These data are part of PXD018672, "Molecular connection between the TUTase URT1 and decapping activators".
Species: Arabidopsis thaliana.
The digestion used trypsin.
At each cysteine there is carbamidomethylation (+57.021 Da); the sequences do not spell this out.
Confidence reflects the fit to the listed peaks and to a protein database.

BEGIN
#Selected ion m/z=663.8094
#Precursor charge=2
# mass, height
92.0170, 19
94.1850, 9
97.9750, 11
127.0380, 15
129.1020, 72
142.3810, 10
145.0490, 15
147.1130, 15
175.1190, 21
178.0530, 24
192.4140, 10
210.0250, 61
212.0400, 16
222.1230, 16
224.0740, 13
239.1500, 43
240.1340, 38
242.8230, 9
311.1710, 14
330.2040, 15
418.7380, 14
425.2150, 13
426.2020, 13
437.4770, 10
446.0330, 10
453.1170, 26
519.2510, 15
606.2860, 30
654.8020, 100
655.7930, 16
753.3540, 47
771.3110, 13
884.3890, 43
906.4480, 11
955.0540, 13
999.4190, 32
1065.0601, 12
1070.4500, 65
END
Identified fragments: 654.80 prec-H2O^2, 1070.45 y9, 753.35 y6, 239.15 b2-H2O, 884.39 y7, 240.13 b2-NH3, 999.42 y8, 606.29 y5, 175.12 y1, 519.25 y4, 311.17 b3-NH3, 425.22 b4-H2O, 426.20 b4-NH3
Candidate sequences:
* QKADMFSESQR: very high, 99%
PTMs: none
Elemental formula: C54H87N17O20S
Theoretical neutral mass: 1325.6034 Da
Error: +0.6 ppm
Share of listed intensity explained: 51%
Backbone bonds with an ion: 7 of 10
Observed mass: 1325.604 Da